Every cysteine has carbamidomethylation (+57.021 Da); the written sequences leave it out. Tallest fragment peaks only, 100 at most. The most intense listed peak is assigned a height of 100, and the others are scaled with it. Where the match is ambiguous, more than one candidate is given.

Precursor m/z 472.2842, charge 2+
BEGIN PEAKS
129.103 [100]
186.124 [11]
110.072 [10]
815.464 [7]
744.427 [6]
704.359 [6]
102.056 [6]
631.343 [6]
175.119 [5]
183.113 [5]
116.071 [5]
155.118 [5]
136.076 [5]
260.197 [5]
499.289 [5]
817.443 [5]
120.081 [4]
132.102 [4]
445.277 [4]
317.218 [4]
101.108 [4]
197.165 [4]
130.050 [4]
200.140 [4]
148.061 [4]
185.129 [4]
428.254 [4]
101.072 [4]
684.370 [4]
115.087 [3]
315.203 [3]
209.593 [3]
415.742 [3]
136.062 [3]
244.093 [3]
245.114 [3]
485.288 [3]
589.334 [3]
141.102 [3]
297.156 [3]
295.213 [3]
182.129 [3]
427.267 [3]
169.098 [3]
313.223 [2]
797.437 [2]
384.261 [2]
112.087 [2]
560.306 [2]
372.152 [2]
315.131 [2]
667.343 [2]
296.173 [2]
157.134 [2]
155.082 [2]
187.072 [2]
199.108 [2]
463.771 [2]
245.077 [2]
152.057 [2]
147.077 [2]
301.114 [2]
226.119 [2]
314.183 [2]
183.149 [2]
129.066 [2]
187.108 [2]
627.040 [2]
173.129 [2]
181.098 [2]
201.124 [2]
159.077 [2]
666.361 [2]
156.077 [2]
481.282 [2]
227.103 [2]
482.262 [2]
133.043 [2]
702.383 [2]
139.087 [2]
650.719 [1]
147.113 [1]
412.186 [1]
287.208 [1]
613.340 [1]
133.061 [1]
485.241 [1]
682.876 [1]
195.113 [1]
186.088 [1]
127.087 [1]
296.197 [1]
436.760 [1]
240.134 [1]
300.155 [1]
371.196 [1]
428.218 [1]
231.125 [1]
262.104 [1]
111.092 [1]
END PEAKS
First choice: KALADQGKL (very strong, 99%)
Calculated mass: 942.5498 Da | Error: +4.3 ppm | Matched intensity: 27% | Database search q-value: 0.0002 | Neutral mass: 942.554 Da | Residues whose order the peaks leave open: none
Peak identities:
101.072  imm Q
101.108  a(1)
132.102  y(1)
182.129  b(2)-H2O
183.113  b(2)-NH3
200.140  b(2)
260.197  y(2)
295.213  b(3)-H2O
296.197  b(3)-NH3
300.155  internal-LAD
301.114  internal-DQG
313.223  b(3)
314.183  internal-QGK
315.131  internal-ADQ
317.218  y(3)
371.196  internal-ALAD
372.152  internal-ADQG
384.261  b(4)
427.267  y(4)-H2O
428.218  internal-LADQ
428.254  y(4)-NH3
445.277  y(4)
463.771  precursor-NH3^2+
481.282  b(5)-H2O
482.262  b(5)-NH3
499.289  b(5)
560.306  y(5)
631.343  y(6)
666.361  b(7)-H2O
667.343  b(7)-NH3
684.370  b(7)
744.427  y(7)
815.464  y(8)

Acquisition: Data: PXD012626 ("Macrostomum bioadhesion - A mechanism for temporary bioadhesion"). The sample originates from Macrostomum lignano. Protease: Lys-N. Acquired on Q Exactive with HCD.